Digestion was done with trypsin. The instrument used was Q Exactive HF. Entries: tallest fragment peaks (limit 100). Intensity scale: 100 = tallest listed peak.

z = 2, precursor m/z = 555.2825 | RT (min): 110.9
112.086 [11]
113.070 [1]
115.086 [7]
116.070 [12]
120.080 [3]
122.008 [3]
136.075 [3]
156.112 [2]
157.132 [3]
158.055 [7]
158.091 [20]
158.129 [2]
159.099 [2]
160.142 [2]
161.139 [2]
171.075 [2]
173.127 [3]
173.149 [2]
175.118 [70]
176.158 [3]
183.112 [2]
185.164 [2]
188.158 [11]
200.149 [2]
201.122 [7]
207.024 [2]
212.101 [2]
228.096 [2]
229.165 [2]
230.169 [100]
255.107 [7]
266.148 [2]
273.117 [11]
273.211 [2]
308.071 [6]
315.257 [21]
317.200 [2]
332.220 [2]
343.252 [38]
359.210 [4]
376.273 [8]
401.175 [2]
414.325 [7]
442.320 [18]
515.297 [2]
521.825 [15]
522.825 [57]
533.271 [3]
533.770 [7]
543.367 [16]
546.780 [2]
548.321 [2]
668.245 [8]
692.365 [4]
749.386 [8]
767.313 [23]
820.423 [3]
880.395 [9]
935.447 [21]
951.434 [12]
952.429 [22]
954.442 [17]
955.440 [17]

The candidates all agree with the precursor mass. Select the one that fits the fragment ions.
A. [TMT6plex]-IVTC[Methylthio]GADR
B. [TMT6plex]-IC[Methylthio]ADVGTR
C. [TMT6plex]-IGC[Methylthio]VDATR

It is A, [TMT6plex]-IVTC[Methylthio]GADR. Matched fragment ions of the b and y series: 10 for A, 4 for B and 4 for C.

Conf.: confident
Peak assignments:
imm R-17 112.086
y(1)-17 158.091
VT-28 internal 173.127
y(1) 175.118
VT-18 internal 183.112
VT internal 201.122
C[Methylthio]G internal 207.024
intact tag 230.169
y(2)-17 273.117
TC[Methylthio]G internal 308.071
a(1) 315.257
b(1) 343.252
y(4)-17 401.175
a(2) 414.325
b(2) 442.320
b(3) 543.367
y(6) 668.245
b(4) 692.365
b(5) 749.386
y(7) 767.313
b(6) 820.423
b(7) 935.447